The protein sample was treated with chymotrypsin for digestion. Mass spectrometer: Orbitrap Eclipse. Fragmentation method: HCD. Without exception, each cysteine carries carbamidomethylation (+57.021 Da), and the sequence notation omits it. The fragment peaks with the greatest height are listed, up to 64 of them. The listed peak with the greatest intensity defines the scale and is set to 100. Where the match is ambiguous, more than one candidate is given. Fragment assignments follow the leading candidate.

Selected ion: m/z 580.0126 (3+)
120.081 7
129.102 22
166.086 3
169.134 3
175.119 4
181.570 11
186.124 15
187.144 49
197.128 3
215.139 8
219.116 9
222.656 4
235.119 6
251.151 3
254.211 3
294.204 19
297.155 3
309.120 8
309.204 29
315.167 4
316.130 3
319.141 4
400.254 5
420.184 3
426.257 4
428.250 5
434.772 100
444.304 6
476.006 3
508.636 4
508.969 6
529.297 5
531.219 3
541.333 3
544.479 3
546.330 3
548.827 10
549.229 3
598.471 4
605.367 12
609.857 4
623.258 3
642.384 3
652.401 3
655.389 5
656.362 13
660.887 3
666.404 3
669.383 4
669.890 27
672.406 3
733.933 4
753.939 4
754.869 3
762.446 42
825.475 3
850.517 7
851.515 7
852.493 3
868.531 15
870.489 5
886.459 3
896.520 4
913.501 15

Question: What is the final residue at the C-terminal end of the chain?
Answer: Arginine [R].

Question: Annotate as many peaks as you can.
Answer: y_1 +R at 175.119, y_3 +RI at 444.304, y_3^2 at 222.656, y_5 +LD at 672.406, y_7 +PV at 868.531, y_7^2 at 434.772, y_9^2 +ID at 548.827, y_10^2 +I at 605.367, y_11^2 +E at 669.890, y_12^2 +K at 733.933, y_13^2 +G at 762.446, y_13^3 at 508.636, y_14^3 +I at 546.330, b_2 +TI at 215.139, b_4 +GK at 400.254, b_5 +E at 529.297, b_6 +I at 642.384, b_8 +ID at 870.489, y_5-17 at 655.389, y_7-18 at 850.517, y_7-17 at 851.515, y_7-17^2 at 426.257, y_11-18^2 at 660.887, y_13-17^2 at 753.939, b_2-18 at 197.128, b_8-18 at 852.493, a_2 at 187.144, GK internal at 186.124, GKE-18 internal at 297.155, GKE internal at 315.167, IGKE internal at 428.250, y_13^3 M+1 at 508.969

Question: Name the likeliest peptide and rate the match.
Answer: TIGKEIIDPVLDRIR
Confidence in the match: 0.99
Runners-up: none found